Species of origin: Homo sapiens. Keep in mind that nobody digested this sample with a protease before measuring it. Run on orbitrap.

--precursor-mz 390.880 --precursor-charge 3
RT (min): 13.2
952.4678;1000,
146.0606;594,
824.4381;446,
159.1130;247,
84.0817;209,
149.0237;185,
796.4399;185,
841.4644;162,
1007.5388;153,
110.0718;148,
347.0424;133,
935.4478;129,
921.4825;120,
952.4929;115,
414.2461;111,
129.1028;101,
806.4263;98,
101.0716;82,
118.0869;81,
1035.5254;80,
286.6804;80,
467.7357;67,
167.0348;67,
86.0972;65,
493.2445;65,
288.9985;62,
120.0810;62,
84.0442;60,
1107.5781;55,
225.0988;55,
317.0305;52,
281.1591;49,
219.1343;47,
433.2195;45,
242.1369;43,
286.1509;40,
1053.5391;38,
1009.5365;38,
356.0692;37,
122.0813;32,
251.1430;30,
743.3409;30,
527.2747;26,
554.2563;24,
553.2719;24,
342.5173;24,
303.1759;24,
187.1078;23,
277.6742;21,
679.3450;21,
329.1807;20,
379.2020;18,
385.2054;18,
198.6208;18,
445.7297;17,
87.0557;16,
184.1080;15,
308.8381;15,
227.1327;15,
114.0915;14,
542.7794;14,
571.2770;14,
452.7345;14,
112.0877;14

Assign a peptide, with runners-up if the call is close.
REKSVSHQTV, probability 99%

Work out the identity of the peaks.
b7 = 824.44 | immonium K-NH3 = 84.08 | a7 = 796.44 | immonium H = 110.07 | b8 = 952.49 | b3 = 414.25 | b7-H2O = 806.43 | immonium Q = 101.07 | y1 = 118.09 | b9-H2O = 1035.53 | immonium E-H2O = 84.04 | y2 = 219.13 | b4-H2O++ = 242.14 | b2 = 286.15 | b9 = 1053.54 | b4++ = 251.14 | b9++ = 527.27 | y5-NH3 = 554.26 | y5-H2O = 553.27 | y3-H2O = 329.18 | prec-NH3+++ = 385.21 | b3-H2O++ = 198.62 | y5 = 571.28 | immonium R-NH3 = 112.09

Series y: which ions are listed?
y1, y2 and y5.

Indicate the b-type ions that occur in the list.
b2, b3, b4, b7, b8 and b9.

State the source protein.
Transforming acidic coiled-coil-containing protein 2 (TACC2, O95359), residues 2802 to 2811.